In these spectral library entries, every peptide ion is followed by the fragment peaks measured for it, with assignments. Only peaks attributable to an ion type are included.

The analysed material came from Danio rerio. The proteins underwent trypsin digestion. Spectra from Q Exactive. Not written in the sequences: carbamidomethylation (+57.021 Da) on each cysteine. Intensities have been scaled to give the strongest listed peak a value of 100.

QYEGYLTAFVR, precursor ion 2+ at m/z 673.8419
101.071 29 a1+
102.055 33 imm. E
120.081 78 imm. F
136.075 100 imm. Y
175.119 53 y1+
264.134 27 a2+
274.120 24 b2-H2O+
274.187 31 y2+
275.102 20 b2-NH3+
492.291 17 y4+
593.339 50 y5+
664.832 47 prec-H2O++
706.422 60 y6+
926.505 61 y8+
1055.549 63 y9+
Match confidence: 99%